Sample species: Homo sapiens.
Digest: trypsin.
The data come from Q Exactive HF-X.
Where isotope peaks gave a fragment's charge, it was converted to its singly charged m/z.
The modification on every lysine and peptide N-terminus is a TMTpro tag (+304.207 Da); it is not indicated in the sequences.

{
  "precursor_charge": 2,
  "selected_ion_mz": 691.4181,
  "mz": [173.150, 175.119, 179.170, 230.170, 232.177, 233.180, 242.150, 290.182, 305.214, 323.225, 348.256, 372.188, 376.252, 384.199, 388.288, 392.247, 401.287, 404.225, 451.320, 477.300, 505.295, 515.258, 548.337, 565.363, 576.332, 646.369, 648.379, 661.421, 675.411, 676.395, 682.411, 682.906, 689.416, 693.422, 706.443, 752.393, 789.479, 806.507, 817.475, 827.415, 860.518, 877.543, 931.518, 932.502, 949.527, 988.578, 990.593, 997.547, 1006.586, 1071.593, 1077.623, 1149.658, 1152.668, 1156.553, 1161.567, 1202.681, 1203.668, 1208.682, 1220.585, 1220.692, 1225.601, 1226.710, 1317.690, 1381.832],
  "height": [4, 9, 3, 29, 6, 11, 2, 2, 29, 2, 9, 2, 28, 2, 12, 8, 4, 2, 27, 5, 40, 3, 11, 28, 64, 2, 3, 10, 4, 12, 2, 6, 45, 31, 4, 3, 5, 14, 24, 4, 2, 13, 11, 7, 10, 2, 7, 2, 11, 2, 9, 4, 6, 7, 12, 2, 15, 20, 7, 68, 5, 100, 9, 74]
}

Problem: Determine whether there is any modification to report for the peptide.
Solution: Modifications to report: none.

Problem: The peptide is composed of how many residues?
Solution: 7 amino acid residues.

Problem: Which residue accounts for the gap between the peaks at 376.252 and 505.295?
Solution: Measured gap 129.043 versus residue mass 129.043: a match to glutamate (E).

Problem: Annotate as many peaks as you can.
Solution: y1 = 451.320 | y2 = 565.363 | y3 = 693.422 | y4 = 806.507 | y5 = 877.543 | y6 = 1006.586 | b1 = 376.252 | b2 = 505.295 | b3 = 576.332 | b4 = 689.416 | b5 = 817.475 | b6 = 931.518 | y3-H2O = 675.411 | y3-NH3 = 676.395 | y4-NH3 = 789.479 | y5-NH3 = 860.518 | y6-H2O = 988.578 | a1 = 348.256 | a2 = 477.300 | a3 = 548.337 | a4 = 661.421 | p-H2O++ = 682.411 | p-NH3++ = 682.906 | p = 1381.832 | IQ internal = 242.150 | tag ion = 305.214

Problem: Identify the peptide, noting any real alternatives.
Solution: AEAIQNK, probability 99%

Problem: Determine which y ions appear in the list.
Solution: y1, y2, y3, y4, y5 and y6.